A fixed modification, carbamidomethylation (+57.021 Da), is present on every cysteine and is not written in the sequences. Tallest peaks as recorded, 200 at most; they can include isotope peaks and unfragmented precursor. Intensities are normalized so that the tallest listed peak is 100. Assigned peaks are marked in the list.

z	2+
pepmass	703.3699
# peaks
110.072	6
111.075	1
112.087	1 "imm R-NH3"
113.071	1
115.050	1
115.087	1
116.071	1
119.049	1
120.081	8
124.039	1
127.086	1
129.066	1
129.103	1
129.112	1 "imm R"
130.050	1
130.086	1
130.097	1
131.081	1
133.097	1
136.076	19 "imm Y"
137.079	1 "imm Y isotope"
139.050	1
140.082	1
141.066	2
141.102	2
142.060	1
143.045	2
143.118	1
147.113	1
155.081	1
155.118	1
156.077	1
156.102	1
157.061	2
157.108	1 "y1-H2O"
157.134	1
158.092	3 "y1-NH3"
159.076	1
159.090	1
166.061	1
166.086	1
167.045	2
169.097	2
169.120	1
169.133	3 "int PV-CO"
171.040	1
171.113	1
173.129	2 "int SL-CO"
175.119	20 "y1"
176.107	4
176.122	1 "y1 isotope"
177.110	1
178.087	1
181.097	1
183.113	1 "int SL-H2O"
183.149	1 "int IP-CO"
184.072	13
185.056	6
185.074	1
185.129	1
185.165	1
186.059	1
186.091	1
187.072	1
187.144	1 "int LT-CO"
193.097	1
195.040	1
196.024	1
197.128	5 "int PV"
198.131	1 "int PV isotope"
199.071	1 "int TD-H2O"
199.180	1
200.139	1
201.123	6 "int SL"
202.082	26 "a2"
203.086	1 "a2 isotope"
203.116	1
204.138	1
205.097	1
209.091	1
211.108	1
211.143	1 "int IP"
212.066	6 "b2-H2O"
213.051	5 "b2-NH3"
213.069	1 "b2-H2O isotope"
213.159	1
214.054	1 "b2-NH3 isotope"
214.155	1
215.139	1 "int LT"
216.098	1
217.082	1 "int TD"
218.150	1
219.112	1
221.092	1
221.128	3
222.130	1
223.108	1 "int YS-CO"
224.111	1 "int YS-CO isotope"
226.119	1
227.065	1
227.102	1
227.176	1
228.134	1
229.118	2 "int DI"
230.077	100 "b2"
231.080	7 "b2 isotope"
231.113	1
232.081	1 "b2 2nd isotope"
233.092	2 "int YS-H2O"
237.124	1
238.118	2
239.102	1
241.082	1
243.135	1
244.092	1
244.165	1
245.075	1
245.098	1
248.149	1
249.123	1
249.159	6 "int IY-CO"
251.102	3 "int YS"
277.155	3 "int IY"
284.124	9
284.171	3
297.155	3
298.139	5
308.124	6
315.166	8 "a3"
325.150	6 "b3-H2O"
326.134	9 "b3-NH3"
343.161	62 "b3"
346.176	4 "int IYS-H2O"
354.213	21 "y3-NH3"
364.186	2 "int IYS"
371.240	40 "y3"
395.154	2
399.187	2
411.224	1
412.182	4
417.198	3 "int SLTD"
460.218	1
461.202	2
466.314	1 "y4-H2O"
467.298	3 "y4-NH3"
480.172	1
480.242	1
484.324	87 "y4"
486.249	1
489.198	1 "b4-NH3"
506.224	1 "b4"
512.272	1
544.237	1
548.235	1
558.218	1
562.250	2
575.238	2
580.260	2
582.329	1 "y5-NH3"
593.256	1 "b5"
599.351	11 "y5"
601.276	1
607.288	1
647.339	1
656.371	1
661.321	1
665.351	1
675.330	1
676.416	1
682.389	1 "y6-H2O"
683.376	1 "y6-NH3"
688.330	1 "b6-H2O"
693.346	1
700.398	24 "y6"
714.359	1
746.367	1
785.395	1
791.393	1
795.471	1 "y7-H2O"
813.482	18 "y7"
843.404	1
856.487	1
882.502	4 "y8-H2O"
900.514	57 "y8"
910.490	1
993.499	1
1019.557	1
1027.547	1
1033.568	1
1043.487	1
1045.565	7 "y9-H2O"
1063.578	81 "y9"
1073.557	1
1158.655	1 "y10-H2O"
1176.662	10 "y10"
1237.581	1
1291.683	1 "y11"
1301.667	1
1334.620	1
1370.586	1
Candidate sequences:
- NDIYSLTDIPVR | secure
Elemental formula: C62H100N16O21; Precursor error: +0.3 ppm; Bond coverage: 10 of 11; Order taken from the database: P10-V11

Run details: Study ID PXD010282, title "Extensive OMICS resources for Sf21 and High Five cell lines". Organisms in this study: Spodoptera frugiperda and Trichoplusia ni. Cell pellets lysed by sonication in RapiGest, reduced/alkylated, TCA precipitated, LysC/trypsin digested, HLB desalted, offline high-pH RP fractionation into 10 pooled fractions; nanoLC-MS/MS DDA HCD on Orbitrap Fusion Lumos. The sample: strain: Sf21; material: cells; extract: tryptic peptides, high pH reversed-phase prefractionated; method: MaxQuant Andromeda peak list, HCD FTMS. Protease used: trypsin. Fragment peaks have been charge-reduced to 1+ wherever their charge could be determined.